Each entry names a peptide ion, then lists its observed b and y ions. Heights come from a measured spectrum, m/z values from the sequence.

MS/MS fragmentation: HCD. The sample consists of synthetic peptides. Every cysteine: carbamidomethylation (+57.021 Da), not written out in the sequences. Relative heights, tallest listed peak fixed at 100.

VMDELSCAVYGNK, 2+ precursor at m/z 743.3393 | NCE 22
147.1128 28 y1
231.1162 36 b2
318.1772 41 y3
475.1857 23 b4
481.2405 44 y4
588.2698 25 b5
651.3461 22 y6
811.3767 34 y7
898.4088 100 y8
1005.4380 25 b9
1011.4928 47 y9
1255.5624 54 y11

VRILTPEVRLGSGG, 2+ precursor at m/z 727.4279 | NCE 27
133.0608 3 y2
220.0928 6 y3
256.1768 26 b2
277.1143 4 y4
369.2609 8 b3
390.1983 5 y5
482.3449 10 b4
532.8324 23 b9(2+)
546.2994 5 y6
583.3926 16 b5
589.3744 6 b10(2+)
617.8851 4 b11(2+)
645.3679 100 y7
661.4012 6 b12(2+)
677.8937 9 y13(2+)
689.9119 10 b13(2+)
809.4880 83 b7
871.4632 48 y9
908.5564 7 b8
972.5109 24 y10
1085.5950 20 y11
1198.6790 40 y12

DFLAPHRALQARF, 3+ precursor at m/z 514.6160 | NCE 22
166.0863 4 y1
263.1026 28 b2
376.1867 25 b3
393.2245 1 y3
419.2219 1 b7(2+)
431.2563 2 y7(2+)
447.2238 12 b4
454.7405 2 b8(2+)
499.7858 2 y8(2+)
511.2825 3 b9(2+)
521.2831 2 y4
548.3121 100 y9(2+)
575.3118 1 b10(2+)
583.8307 69 y10(2+)
634.3671 1 y5
640.3727 73 y11(2+)
681.3355 1 b6
688.8809 1 b12(2+)
705.4042 1 y6
713.9069 1 y12(2+)

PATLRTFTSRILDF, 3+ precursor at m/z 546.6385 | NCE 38
166.0863 12 y1
169.0972 14 b2
270.1448 2 b3
270.1686 1 b5(2+)
281.1132 7 y2
320.6925 1 b6(2+)
383.2289 1 b4
394.1973 1 y3
444.7505 1 b8(2+)
507.2813 1 y4
539.3300 1 b5
566.3171 6 b10(2+)
622.8591 1 b11(2+)
628.3433 2 y10(2+)
640.3777 3 b6
663.3824 1 y5
679.4012 6 b12(2+)
684.8853 7 y11(2+)
735.4092 56 y12(2+)
736.9146 8 b13(2+)
750.4145 4 y6
770.9277 100 y13(2+)
787.4461 1 b7
851.4622 5 y7
998.5306 3 y8
1099.5782 5 y9
1131.6270 1 b10
1244.7109 1 b11

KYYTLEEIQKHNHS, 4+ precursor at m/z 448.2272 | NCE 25
106.0499 1 y1
243.1088 2 y2
278.6419 1 b4(2+)
292.1656 2 b2
331.5018 2 y8(3+)
335.1840 1 b5(2+)
357.1517 2 y3
374.5160 5 y9(3+)
375.6857 3 y6(2+)
399.7053 1 b6(2+)
412.2107 7 y10(3+)
432.2278 14 y7(2+)
445.8932 1 y11(3+)
455.2289 9 b3
494.2106 4 y4
496.7491 43 y8(2+)
500.2477 3 y12(3+)
554.6021 1 y13(3+)
556.2766 46 b4
561.2703 100 y9(2+)
617.8124 18 y10(2+)
622.3056 3 y5
668.3362 3 y11(2+)
669.3607 15 b5
750.3641 2 y6
798.4033 3 b6

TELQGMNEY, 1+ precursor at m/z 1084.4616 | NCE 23
231.0975 11 b2
311.1237 2 y2
344.1816 9 b3
425.1667 8 y3
472.2402 25 b4
529.2617 15 b5
556.2072 4 y4
613.2286 27 y5
660.3021 51 b6
741.2872 43 y6
774.3451 32 b7
854.3713 49 y7
903.3876 100 b8

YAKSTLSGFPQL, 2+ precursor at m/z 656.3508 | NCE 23
132.1019 1 y1
235.1077 3 b2
260.1605 5 y2
357.2133 100 y3
363.2027 2 b3
404.7136 1 b8(2+)
450.2347 1 b4
478.2478 2 b9(2+)
504.2816 4 y4
526.7742 2 b10(2+)
539.3006 1 y10(2+)
551.2824 2 b5
561.3031 2 y5
574.8192 1 y11(2+)
590.8035 9 b11(2+)
648.3351 7 y6
664.3665 9 b6
751.3985 6 b7
761.4192 2 y7
808.4199 4 b8
862.4669 1 y8
949.4989 2 y9
955.4883 62 b9
1052.5411 2 b10
1077.5939 4 y10
1148.6310 1 y11
1180.5997 2 b11